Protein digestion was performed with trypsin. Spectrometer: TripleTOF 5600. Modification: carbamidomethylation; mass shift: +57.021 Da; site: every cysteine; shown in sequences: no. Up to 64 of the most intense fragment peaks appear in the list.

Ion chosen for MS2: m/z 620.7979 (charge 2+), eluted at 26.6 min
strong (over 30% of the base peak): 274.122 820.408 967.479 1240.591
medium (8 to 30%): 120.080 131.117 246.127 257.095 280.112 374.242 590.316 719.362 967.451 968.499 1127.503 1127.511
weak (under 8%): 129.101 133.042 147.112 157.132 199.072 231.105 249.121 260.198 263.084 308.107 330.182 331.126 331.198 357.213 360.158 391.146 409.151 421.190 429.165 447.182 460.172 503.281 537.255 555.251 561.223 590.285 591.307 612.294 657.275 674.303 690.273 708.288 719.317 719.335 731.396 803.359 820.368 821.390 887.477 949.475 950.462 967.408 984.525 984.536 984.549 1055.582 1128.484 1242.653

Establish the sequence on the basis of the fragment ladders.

Precursor: m/z 620.7979; charge: 2+; neutral mass: 1239.581 Da.

Beginning at water plus a proton (19.018), read the y ions from the C-terminus:
y1 147.112: +128.094 = K
y2 260.198: +113.086 = L/I
y3 374.242: +114.044 = N
y4 503.281: +129.039 = E
y5 590.316: +87.035 = S
y6 719.362: +129.046 = E
y7 820.408: +101.046 = T
y8 967.479: +147.071 = F
y9 1127.503: +160.024 = C(+57.02)
Delta (MH+ - last y): 113.09 = L/I

b series from the N-terminal end, starting value H+ (1.007):
b2 274.122: +273.115 = a gap, perhaps C(+57.02) + L/I, or S + W
b3 421.190: +147.068 = F

With a calculated mass of 1239.581 Da, LCFTESENIK is the matched peptide. The masses do not tell L from I, so that choice is not read from the ladders.

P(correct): 99%
Fragment assignments:
y1: 147.112
y2: 260.198
y3: 374.242
y4: 503.281
y5: 590.316
y6: 719.362
y7: 820.408
y8: 967.479
y9: 1127.503
b2: 274.122
b3: 421.190
y1-H2O: 129.101
y3-NH3: 357.213
y8-H2O: 949.475
y8-NH3: 950.462
y9-H2O^2: 555.251
a2: 246.127
precursor-NH3^2: 612.294
precursor: 1240.591
int CF-CO: 280.112
int CF: 308.107
int SEN: 331.126
imm. F: 120.080
imm. C(cam): 133.042
Likely co-fragmented peptide: VSAPGVDVSVPSK (2+), giving y3 331.198, y7 731.396, y10 984.536, y11 1055.582